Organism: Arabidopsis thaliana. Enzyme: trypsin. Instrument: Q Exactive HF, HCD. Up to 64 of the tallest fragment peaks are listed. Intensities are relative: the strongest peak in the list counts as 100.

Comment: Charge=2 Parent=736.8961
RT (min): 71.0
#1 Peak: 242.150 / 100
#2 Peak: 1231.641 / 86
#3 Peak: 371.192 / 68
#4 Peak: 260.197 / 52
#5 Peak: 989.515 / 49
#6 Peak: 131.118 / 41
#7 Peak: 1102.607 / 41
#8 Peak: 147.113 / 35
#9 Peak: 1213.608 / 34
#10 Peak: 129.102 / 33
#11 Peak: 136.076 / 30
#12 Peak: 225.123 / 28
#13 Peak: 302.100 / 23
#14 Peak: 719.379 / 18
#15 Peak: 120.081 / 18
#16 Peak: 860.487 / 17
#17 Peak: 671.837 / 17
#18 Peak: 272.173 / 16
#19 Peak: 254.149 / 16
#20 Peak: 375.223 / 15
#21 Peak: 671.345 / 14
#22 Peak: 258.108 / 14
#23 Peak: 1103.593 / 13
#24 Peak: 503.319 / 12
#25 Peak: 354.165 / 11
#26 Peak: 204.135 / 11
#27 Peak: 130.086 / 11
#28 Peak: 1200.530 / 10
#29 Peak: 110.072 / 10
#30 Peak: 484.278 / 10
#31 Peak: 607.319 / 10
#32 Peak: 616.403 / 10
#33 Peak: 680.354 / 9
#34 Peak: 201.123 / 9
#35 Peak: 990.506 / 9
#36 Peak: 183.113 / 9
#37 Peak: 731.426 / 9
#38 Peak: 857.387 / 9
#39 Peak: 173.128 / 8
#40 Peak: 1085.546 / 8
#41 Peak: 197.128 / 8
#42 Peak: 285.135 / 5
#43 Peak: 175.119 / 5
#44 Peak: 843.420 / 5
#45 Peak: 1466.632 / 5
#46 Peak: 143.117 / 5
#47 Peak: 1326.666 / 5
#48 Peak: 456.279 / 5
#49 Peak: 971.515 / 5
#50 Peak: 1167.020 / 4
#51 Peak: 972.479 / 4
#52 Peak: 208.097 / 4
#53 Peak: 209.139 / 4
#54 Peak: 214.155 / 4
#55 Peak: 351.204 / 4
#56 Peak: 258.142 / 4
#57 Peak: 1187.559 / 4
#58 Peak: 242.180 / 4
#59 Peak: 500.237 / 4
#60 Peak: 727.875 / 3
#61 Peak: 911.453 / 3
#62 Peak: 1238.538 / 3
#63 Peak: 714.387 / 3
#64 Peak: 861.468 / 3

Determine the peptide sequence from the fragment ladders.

Precursor m/z = 736.8961, charge = 2+, neutral mass = 1471.778 Da.

Reading from the C-terminal end, the y series starts at water plus a proton (19.018):
y1 147.113: +128.095 = K
y2 260.197: +113.084 = L/I
y3 375.223: +115.026 = D
y4 503.319: +128.096 = K
y5 616.403: +113.084 = L/I
y6 731.426: +115.023 = D
y8 989.515: +258.089 = a gap consistent with E + E
y9 1102.607: +113.092 = L/I
y10 1231.641: +129.034 = E
From the final y ion to the whole peptide (MH+): 241.14 = a gap that may be L/I + Q (this step gives no order)

b series | from N-terminus | start H+ (1.007):
b2 242.150: +241.143 = a gap that may be L/I + Q (this step gives no order)
b3 371.192: +129.042 = E
b4 484.278: +113.086 = L/I
b(n) 857.387: +373.109 = a gap, left open

From these steps alone: [gap 241.143]EL[gap 258.089]DLKDLK. Leu and Ile weigh the same, so both are written L.

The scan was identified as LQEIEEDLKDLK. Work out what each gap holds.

LQ accounts for the 241.143 gap (calc. 241.143).
EE accounts for the 258.089 gap (calc. 258.085).
The peptide's calculated mass is 1471.777 Da.

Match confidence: firm
Peaks accounted for:
129.102: y1-H2O
130.086: y1-NH3
147.113: y1
214.155: a2
225.123: b2-NH3
242.150: b2
258.108: internal-QE
260.197: y2
354.165: b3-NH3
371.192: b3
375.223: y3
456.279: a4
484.278: b4
500.237: internal-QEIE
503.319: y4
607.319: y10-H2O²⁺
616.403: y5
671.345: y11-H2O²⁺
671.837: y11-NH3²⁺
680.354: y11²⁺
731.426: y6
857.387: b7
989.515: y8
1102.607: y9
1231.641: y10